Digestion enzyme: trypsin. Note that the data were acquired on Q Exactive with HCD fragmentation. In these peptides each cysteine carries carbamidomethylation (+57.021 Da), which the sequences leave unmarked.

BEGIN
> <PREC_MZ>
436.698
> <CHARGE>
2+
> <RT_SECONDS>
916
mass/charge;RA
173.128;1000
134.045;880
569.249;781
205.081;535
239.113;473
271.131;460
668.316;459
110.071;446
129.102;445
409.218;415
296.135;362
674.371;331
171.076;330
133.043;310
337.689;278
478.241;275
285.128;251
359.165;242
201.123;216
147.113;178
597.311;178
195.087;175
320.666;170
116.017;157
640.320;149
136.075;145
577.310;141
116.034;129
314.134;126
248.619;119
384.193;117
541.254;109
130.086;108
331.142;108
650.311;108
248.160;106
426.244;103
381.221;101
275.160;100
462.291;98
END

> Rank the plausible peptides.
THGICVAD
Confidence: 99%

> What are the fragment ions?
y1+ (134.045); y2+ (205.081); b2+ (239.113); b3+ (296.135); b4+ (409.218); b5+ (569.249); b5++ (285.128); b6+ (668.316); y1-H2O+ (116.034); b6-H2O+ (650.311); a4+ (381.221); a5+ (541.254); a6+ (640.320); internal HG (195.087); internal GIC (331.142); imm H (110.071); imm C(cam) (133.043)

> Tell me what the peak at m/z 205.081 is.
m/z 205.081 is identified as y2+, representing the last 2 residues (AD), charge 1+.

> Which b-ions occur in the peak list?
b2, b3, b4, b5 and b6.